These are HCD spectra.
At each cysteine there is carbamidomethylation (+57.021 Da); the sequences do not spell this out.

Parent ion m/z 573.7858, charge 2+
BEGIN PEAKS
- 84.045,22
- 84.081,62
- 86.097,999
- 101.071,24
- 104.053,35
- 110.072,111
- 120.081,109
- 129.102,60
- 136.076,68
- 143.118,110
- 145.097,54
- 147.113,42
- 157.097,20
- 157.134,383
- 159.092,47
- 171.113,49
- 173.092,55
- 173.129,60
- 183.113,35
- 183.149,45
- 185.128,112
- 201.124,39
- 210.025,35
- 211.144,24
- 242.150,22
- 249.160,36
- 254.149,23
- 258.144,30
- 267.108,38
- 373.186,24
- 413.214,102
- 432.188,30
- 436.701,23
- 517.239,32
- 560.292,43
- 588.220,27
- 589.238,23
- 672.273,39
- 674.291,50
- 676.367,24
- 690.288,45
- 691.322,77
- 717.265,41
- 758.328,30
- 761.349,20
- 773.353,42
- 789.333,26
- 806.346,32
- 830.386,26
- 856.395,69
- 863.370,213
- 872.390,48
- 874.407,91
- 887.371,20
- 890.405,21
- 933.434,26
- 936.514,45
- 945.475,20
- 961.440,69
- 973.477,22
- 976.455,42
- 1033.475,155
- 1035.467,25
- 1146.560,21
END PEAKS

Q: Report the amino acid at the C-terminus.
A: K = lysine.

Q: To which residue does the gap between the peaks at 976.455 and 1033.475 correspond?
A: Delta = 57.020; match: glycine (G) (residue mass 57.021).

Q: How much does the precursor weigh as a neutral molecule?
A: 1145.557 Da; that is (m/z − 1.00728) times 2.

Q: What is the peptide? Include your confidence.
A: {"IGIGDMFHEK": "confident"}

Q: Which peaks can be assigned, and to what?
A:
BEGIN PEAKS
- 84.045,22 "imm E-H2O"
- 84.081,62 "imm K-NH3"
- 86.097,999 "imm L/I"
- 101.071,24 "?"
- 104.053,35 "imm M"
- 110.072,111 "imm H"
- 120.081,109 "imm F"
- 129.102,60 "y1-H2O"
- 136.076,68 "?"
- 143.118,110 "a2"
- 145.097,54 "?"
- 147.113,42 "y1"
- 157.097,20 "?"
- 157.134,383 "?"
- 159.092,47 "?"
- 171.113,49 "b2"
- 173.092,55 "?"
- 173.129,60 "?"
- 183.113,35 "?"
- 183.149,45 "?"
- 185.128,112 "?"
- 201.124,39 "?"
- 210.025,35 "?"
- 211.144,24 "?"
- 242.150,22 "?"
- 249.160,36 "?"
- 254.149,23 "?"
- 258.144,30 "y2-H2O"
- 267.108,38 "int(HE)"
- 373.186,24 "?"
- 413.214,102 "y3"
- 432.188,30 "y7++"
- 436.701,23 "?"
- 517.239,32 "y9++"
- 560.292,43 "?"
- 588.220,27 "?"
- 589.238,23 "?"
- 672.273,39 "?"
- 674.291,50 "y5-NH3"
- 676.367,24 "?"
- 690.288,45 "?"
- 691.322,77 "y5"
- 717.265,41 "?"
- 758.328,30 "?"
- 761.349,20 "?"
- 773.353,42 "?"
- 789.333,26 "?"
- 806.346,32 "y6"
- 830.386,26 "?"
- 856.395,69 "?"
- 863.370,213 "y7"
- 872.390,48 "?"
- 874.407,91 "?"
- 887.371,20 "?"
- 890.405,21 "?"
- 933.434,26 "?"
- 936.514,45 "?"
- 945.475,20 "?"
- 961.440,69 "?"
- 973.477,22 "?"
- 976.455,42 "y8"
- 1033.475,155 "y9"
- 1035.467,25 "?"
- 1146.560,21 "precursor"
END PEAKS

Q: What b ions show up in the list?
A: b2.

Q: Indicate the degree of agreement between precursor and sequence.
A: The calculated value is m/z 573.7842, and the resulting error is +2.7 ppm.

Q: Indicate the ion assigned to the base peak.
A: Peak m/z 86.097 -> imm L/I: the immonium ion of leucine or isoleucine.